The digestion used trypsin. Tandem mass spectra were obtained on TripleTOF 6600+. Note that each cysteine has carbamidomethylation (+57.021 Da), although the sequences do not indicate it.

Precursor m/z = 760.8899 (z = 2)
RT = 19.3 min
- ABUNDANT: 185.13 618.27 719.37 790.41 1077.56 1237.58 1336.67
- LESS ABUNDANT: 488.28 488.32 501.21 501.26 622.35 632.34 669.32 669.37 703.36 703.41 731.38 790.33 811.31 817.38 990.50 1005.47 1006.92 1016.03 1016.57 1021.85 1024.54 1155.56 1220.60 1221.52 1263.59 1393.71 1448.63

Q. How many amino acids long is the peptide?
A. 15 amino acid residues.

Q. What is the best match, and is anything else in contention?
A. ALVCSSLASGSELAR
Match confidence: 99%

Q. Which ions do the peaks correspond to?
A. y8 at 790.41; y12 at 1237.58; b2 at 185.13; y7 at 719.37; y11 at 1077.56; y13 at 1336.67; y6 at 632.34; b7 at 731.38; y4 at 488.28